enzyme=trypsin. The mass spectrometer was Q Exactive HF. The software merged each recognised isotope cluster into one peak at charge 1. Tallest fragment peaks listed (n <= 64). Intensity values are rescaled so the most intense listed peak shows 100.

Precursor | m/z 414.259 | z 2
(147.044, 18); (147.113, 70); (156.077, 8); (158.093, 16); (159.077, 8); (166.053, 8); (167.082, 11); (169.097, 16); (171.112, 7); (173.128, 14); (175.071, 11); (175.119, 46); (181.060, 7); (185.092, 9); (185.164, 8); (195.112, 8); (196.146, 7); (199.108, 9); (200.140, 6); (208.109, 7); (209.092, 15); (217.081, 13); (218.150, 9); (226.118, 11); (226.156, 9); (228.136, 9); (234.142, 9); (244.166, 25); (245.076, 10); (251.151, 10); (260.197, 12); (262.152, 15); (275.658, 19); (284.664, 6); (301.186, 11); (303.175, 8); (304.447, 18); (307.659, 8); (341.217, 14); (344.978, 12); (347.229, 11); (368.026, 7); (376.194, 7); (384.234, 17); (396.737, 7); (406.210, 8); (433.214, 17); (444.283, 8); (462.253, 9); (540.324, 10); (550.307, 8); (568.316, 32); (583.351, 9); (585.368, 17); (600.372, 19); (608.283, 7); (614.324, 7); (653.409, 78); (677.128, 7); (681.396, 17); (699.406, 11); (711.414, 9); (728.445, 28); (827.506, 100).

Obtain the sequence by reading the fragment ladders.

Since the precursor at m/z 414.259 has charge 2+, its neutral mass is 826.503 Da.

We read the y series from the C-terminus, starting from water plus a proton (19.018):
y1 147.113: +128.095 = K
y2 260.197: +113.084 = L/I
y3 347.229: +87.032 = S
y4 444.283: +97.054 = P
y5 600.372: +156.089 = R
y6 728.445: +128.073 = Q
From the final y ion to the full peptide (MH+): 99.07 = V

Reading from the N-terminal end, the b series starts at a proton (1.007):
b2 228.136: +227.129 = a gap (could be A + R, or L/I + N, or Q + V, in either order)
b3 384.234: +156.098 = R
b5 568.316: +184.082 = a gap (could be P + S, in either order)
b6 681.396: +113.080 = L/I
What is left from the last b ion to MH+ less water: 128.10 = K

So the match is VQRPSLK, and its mass works out to 826.502 Da. The masses do not tell L from I, so that choice is not read from the ladders.

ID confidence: high
Fragment annotation:
- y1, 147.113
- a2, 200.140
- b2, 228.136
- y2, 260.197
- b5-H2O(2+), 275.658
- b5(2+), 284.664
- y3, 347.229
- b3, 384.234
- y4, 444.283
- a5, 540.324
- b5-H2O, 550.307
- b5, 568.316
- y5-NH3, 583.351
- y5, 600.372
- a6, 653.409
- b6, 681.396
- y6-NH3, 711.414
- y6, 728.445
- prec, 827.506